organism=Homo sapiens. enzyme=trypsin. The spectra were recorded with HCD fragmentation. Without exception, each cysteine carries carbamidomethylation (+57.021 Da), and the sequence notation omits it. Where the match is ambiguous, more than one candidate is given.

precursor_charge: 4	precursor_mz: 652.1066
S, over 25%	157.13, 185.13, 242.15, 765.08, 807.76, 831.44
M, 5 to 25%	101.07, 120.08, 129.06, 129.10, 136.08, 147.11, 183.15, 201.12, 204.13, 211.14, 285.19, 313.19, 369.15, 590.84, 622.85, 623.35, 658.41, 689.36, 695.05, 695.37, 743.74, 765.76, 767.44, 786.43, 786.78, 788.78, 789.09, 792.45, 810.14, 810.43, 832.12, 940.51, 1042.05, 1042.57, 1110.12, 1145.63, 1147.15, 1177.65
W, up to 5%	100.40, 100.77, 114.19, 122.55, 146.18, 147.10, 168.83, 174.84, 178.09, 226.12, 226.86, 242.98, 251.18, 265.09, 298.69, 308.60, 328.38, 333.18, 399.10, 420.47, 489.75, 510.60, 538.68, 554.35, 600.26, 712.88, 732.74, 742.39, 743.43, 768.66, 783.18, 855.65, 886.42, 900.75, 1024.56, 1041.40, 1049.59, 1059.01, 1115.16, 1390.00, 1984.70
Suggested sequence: LAGAPLPEDRIIDGRDLM[Oxidation]PLLEGK (confidence 0.90)
PTMs: oxidation on M18
Molecular formula: C114H193N31O36S
Monoisotopic mass: 2604.3945 Da
Bond coverage: 9 of 23
Interpreted peaks:
int(AG-CO)	101.07
int(AG)	129.06
y1-H2O	129.10
y1	147.11
a2	157.13
int(PL-CO)	183.15
b2	185.13
y2	204.13
int(PL)	211.14
int(GAP)	226.12
b3	242.15
a4	285.19
b4	313.19
y3	333.18
y11-CH4SO++	590.84
y11++	622.85
y11++ isotope	623.35
y18+++	695.05
y20+++	765.08
y22+++	807.76
y23+++	831.44
y18++	1042.05